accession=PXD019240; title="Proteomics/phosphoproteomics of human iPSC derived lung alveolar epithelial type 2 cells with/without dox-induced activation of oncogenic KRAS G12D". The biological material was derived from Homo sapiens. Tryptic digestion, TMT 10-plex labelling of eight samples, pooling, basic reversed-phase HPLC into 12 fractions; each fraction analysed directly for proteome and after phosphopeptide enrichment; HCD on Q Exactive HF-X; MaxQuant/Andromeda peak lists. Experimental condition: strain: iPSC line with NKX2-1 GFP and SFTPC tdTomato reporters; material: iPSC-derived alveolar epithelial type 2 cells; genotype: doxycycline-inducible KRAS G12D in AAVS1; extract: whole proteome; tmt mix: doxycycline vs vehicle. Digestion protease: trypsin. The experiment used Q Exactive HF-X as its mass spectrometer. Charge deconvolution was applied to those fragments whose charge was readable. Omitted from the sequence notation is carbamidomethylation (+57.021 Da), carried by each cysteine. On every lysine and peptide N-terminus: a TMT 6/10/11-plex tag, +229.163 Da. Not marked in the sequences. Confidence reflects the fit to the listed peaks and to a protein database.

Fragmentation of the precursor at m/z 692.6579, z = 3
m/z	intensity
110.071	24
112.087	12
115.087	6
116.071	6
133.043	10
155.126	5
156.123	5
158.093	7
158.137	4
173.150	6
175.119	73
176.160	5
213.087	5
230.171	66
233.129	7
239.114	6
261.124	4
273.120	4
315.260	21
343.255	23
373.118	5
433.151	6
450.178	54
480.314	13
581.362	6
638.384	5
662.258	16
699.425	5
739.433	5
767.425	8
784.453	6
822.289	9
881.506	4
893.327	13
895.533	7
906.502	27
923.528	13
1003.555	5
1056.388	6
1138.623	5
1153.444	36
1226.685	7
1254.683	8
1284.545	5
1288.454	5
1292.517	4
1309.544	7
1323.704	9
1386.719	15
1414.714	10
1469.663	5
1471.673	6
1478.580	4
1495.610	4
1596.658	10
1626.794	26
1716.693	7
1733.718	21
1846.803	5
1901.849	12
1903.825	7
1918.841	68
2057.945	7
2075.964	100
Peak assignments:
ion	m/z
y(1)	175.119
y(3)	450.178
y(5)	662.258
y(6)	822.289
y(7)	893.327
y(8)	1056.388
y(9)	1153.444
y(10)	1309.544
y(12)	1495.610
y(13)	1596.658
y(14)	1733.718
b(1)	343.255
b(2)	480.314
b(3)	581.362
b(4)	638.384
b(5)	767.425
b(6)	923.528
b(9)	1254.683
b(10)	1414.714
b(12)	1626.794
b(14)	1901.849
y(1)-NH3	158.093
y(2)-NH3	273.120
y(3)-NH3	433.151
y(10)-NH3	1292.517
y(12)-NH3	1478.580
y(14)-NH3	1716.693
b(6)-NH3	906.502
b(7)-NH3	1003.555
a(1)	315.260
a(5)	739.433
a(6)	895.533
a(9)	1226.685
a(10)	1386.719
p	2075.964
int PD	213.087
int PY-CO	233.129
int HT	239.114
int PY	261.124
int CPD	373.118
imm H	110.071
imm R-NH3	112.087
imm C(cam)	133.043
tag ion	230.171
Possible sequences:
#1 IHTGERPYACPDCDR | 99%
Elemental formula: C83[13C]4H135N26[15N]O28S2
Calculated monoisotopic mass: 2074.9516 Da
Error: +0.1 ppm
Cleavages seen: 12 of 14
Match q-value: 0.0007
Observed mass: 2074.952 Da
Order not fixed by the main ion series: P11-D12, C13-D14